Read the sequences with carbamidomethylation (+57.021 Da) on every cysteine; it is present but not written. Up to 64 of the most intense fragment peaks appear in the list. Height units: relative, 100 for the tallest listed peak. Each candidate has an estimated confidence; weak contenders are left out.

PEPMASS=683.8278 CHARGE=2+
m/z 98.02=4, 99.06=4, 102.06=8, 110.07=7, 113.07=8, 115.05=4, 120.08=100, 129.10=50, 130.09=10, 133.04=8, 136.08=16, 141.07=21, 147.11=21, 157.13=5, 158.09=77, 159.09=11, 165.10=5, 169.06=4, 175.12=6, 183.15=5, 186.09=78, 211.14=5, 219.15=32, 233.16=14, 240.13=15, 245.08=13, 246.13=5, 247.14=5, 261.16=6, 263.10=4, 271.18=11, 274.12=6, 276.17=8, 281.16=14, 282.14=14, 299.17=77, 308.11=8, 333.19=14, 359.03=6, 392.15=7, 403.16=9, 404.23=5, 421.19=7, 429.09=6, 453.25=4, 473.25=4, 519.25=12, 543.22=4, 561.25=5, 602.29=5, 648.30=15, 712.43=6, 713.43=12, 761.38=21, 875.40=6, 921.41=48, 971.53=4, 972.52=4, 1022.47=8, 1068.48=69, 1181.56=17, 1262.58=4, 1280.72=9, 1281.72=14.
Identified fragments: 102.06 immonium E, 120.08 immonium F, 129.10 y1-H2O, 130.09 y1-NH3, 133.04 immonium C(cam), 147.11 y1, 158.09 a2, 159.09 immonium W, 169.06 b2-NH3, 186.09 b2, 233.16 internal-LF-CO, 245.08 internal-ES(fo), 246.13 internal-CL-CO, 261.16 internal-LF, 271.18 a3, 274.12 internal-CL, 281.16 b3-H2O, 282.14 b3-NH3, 299.17 b3, 308.11 internal-FC, 333.19 y2, 403.16 internal-CLE, 404.23 y3, 421.19 internal-LFC, 519.25 y4, 648.30 y5, 761.38 y6, 921.41 y7, 1068.48 y8, 1181.56 y9
Proposed peptide: NALFCLES(fo)AWK
Probability: 90%
Mods: formylation on S8
Chemical formula: C62H91N15O18S
Calculated mass: 1365.6387 Da
Mass error: +1.7 ppm
Share of listed intensity explained: 74%
Bonds covered: 9 of 10
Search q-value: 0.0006
Source protein: Alpha-2-macroglobulin (A2M, P01023)
Position in protein: 1123-1133
Species: Homo sapiens
Residues the ladder does not order: N1-A2

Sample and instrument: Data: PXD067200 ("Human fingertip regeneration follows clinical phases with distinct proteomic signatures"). The sample was obtained from Homo sapiens. Recorded for this sample: material: wound fluid; clinical group: fingertip amputation wound; treatment: silicone finger cap. Proteins were cut into peptides with trypsin. The instrument used was Q Exactive HF.